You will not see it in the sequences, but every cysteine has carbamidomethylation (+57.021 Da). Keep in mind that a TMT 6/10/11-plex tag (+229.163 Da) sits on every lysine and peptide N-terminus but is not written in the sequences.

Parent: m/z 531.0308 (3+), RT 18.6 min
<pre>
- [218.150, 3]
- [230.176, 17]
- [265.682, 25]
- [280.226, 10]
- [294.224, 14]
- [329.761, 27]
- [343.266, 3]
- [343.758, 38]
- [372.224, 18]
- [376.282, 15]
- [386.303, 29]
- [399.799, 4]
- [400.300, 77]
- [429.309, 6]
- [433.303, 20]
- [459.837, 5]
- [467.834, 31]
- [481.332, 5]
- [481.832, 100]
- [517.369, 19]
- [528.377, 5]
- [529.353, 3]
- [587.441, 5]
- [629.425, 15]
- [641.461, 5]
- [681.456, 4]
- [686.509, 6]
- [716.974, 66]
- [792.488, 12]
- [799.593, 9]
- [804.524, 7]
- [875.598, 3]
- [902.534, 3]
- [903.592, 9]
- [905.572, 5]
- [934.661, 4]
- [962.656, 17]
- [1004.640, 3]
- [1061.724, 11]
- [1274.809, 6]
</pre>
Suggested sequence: KVIYVPGK
Confidence in the match: confident
Other candidates: none found
Formula: C68[13C]12H134N13[15N]3O16 | Calculated monoisotopic mass: 1590.0477 Da | Precursor mass error: +14.3 ppm | Bond coverage: 7 of 7 | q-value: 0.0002 | Species: Escherichia coli | Measured neutral mass: 1590.071 Da | Order not fixed by the main ion series: none
Peak identities:
<pre>
- [218.150, 3] = ?
- [230.176, 17] = ?
- [265.682, 25] = y3^2+
- [280.226, 10] = ?
- [294.224, 14] = b1^2+
- [329.761, 27] = ?
- [343.266, 3] = ?
- [343.758, 38] = b2^2+
- [372.224, 18] = ?
- [376.282, 15] = y1
- [386.303, 29] = ?
- [399.799, 4] = ?
- [400.300, 77] = b3^2+
- [429.309, 6] = ?
- [433.303, 20] = y2
- [459.837, 5] = ?
- [467.834, 31] = ?
- [481.332, 5] = ?
- [481.832, 100] = b4^2+
- [517.369, 19] = ?
- [528.377, 5] = ?
- [529.353, 3] = ?
- [587.441, 5] = b1
- [629.425, 15] = y4
- [641.461, 5] = ?
- [681.456, 4] = ?
- [686.509, 6] = b2
- [716.974, 66] = ?
- [792.488, 12] = y5
- [799.593, 9] = b3
- [804.524, 7] = ?
- [875.598, 3] = ?
- [902.534, 3] = ?
- [903.592, 9] = ?
- [905.572, 5] = y6
- [934.661, 4] = a4
- [962.656, 17] = b4
- [1004.640, 3] = y7
- [1061.724, 11] = b5
- [1274.809, 6] = ?
</pre>

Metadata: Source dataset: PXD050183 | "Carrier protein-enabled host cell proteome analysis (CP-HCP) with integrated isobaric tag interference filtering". Taxonomy: Escherichia coli. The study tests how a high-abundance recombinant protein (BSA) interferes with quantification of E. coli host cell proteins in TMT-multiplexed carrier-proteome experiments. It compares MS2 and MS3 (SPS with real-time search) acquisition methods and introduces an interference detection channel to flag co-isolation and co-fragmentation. The sample: strain: DH5-alpha; material: cell lysate digest; medium: LB broth. Digestion of the proteins employed trypsin. Instrument = Orbitrap Fusion; fragmentation = HCD.